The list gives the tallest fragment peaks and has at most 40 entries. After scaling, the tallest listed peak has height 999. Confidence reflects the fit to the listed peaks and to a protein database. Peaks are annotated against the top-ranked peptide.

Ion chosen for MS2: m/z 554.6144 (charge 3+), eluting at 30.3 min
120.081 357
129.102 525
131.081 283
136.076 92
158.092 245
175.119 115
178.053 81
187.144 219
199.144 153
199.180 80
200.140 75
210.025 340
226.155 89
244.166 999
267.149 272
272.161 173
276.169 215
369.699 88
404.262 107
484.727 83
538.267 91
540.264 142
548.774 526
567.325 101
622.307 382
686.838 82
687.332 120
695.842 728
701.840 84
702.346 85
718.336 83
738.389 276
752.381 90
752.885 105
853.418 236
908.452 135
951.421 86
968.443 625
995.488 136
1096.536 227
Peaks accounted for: {"Imm-F": 120.081, "a1": 131.081, "Imm-Y": 136.076, "y1-NH3": 158.092, "y1": 175.119, "a2": 244.166, "b2": 272.161, "y2": 276.169, "y6^2": 369.699, "y3": 404.262, "y8^2": 484.727, "internal FFKD": 538.267, "y9-NH3^2": 540.264, "y9^2": 548.774, "y4": 567.325, "y10^2": 622.307, "y11-H2O^2": 686.838, "y11-NH3^2": 687.332, "y11^2": 695.842, "y6": 738.389, "y12^2": 752.381, "y12^2+i": 752.885, "y7": 853.418, "y8-NH3": 951.421, "y8": 968.443, "y9": 1096.536}
Top hit: (cam)-TIFFKDDGNYKTR, probability 0.80

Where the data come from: The sample was taken from Mus musculus. Digest: trypsin. Fragmentation by HCD; spectra measured on Orbitrap Eclipse.